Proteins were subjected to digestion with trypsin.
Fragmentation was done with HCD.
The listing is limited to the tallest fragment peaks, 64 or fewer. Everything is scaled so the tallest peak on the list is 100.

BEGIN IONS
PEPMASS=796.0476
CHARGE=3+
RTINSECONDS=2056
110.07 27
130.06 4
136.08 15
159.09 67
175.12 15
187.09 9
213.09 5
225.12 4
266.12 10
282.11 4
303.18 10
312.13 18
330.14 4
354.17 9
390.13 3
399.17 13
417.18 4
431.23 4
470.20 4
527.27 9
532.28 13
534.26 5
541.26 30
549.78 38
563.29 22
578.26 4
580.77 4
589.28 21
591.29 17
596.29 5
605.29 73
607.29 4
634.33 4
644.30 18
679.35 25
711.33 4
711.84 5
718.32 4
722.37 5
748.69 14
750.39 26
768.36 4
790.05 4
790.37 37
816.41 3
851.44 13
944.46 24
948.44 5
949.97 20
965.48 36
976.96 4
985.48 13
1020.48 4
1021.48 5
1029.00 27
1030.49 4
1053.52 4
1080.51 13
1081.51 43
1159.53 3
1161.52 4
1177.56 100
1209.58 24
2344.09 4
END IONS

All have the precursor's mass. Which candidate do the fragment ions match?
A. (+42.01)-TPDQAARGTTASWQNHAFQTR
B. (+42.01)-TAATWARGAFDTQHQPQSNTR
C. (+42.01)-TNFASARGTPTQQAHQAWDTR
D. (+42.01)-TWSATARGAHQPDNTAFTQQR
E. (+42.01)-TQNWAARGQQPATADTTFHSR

D, peptide (+42.01)-TWSATARGAHQPDNTAFTQQR. Matches (b and y ions) = 1 for A, 3 for B, 3 for C, 24 for D and 1 for E.

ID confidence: 99%
Peak identities: [(110.07, "Imm-H"), (159.09, "Imm-W"), (175.12, "y1"), (213.09, "PD internal"), (266.12, "HQ internal"), (303.18, "y2"), (312.13, "b2-H2O"), (330.14, "b2"), (399.17, "b3-H2O"), (417.18, "b3"), (431.23, "y3"), (470.20, "b4-H2O"), (532.28, "y4"), (541.26, "b10 2+"), (580.77, "y10-NH3 2+"), (589.28, "y10 2+"), (596.29, "b11-H2O 2+"), (605.29, "b11 2+"), (644.30, "y11-H2O 2+"), (679.35, "y5"), (711.33, "b13 2+"), (750.39, "y6"), (768.36, "b14 2+"), (790.05, "parent-H2O 3+"), (790.37, "parent-NH3 3+"), (816.41, "b7"), (851.44, "y7"), (944.46, "b9"), (948.44, "y8-NH3"), (949.97, "y17 2+"), (965.48, "y8"), (976.96, "y18-NH3 2+"), (985.48, "y18 2+"), (1020.48, "y19-NH3 2+"), (1029.00, "y19 2+"), (1053.52, "a10"), (1080.51, "y9"), (1081.51, "b10"), (1177.56, "y10"), (1209.58, "b11")]